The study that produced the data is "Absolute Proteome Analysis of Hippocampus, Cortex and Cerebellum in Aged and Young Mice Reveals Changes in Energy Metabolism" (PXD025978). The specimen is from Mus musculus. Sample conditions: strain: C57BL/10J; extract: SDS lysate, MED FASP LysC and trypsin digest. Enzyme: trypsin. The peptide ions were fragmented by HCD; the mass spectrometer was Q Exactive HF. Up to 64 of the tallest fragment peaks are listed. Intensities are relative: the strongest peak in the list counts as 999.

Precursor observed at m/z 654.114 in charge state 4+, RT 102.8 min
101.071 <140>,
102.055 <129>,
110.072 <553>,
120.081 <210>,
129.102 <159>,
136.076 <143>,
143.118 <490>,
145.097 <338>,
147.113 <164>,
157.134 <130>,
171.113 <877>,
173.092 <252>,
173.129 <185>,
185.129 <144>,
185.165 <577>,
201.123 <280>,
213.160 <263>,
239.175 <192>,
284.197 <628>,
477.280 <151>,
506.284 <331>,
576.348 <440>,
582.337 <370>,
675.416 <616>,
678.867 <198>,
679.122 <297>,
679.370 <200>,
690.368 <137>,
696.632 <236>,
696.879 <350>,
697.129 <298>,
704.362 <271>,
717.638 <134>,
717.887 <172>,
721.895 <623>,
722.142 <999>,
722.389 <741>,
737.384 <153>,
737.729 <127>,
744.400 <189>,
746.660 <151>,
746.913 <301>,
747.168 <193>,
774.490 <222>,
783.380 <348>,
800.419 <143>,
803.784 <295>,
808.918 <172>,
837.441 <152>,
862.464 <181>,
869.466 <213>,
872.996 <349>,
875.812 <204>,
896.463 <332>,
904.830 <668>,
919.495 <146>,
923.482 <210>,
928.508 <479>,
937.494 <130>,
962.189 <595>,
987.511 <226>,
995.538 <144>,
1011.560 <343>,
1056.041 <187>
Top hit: EGPSSIVQAPPVLEVVPPLGRQESK (confidence 0.60)
Neutral mass: 2612.427 Da
Marked peaks:
m/z 101.071: immonium Q
m/z 102.055: a1
m/z 129.102: y1-H2O
m/z 147.113: y1
m/z 173.092: y3-H2O 2+
m/z 506.284: y9 2+
m/z 582.337: y16 3+
m/z 704.362: y6
m/z 800.419: y7-NH3
m/z 872.996: y16 2+
m/z 1011.560: y9